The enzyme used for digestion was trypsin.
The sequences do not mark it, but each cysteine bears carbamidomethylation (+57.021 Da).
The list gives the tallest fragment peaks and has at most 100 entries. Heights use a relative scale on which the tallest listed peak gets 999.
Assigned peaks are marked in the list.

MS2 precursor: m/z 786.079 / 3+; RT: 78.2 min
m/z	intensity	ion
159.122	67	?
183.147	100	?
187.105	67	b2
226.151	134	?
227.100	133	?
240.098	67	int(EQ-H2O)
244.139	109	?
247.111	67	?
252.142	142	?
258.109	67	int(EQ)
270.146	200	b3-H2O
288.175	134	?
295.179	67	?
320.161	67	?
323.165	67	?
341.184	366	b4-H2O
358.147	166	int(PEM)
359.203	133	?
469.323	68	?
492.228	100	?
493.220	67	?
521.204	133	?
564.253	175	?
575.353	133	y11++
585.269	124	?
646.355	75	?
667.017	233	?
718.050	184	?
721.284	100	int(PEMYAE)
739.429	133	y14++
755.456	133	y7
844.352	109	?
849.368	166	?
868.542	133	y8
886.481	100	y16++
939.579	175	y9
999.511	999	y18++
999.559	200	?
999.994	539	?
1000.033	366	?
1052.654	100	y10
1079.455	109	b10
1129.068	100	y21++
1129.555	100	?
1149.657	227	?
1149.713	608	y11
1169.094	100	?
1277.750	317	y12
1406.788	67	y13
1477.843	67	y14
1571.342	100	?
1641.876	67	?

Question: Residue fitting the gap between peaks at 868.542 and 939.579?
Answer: Subtraction gives 71.037, which matches the residue mass of alanine (A) (71.037).

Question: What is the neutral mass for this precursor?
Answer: 2355.215 Da, from (m/z − 1.00728) × 3.

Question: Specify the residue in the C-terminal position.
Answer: Lysine (K).

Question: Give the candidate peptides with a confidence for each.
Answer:
1. VSTAPEMYAEQPIALTNAPKPK, 99%

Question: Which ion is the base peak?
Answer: m/z 999.511 is labelled y18++, which refers to the last 18 residues (PEMYAEQPIALTNAPKPK), charge 2+.

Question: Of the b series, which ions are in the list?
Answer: b2 and b10.

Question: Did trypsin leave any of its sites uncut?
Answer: No missed cleavages.

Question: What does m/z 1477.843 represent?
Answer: You are looking at y14 at m/z 1477.843, which corresponds to the last 14 residues (AEQPIALTNAPKPK), charge 1+.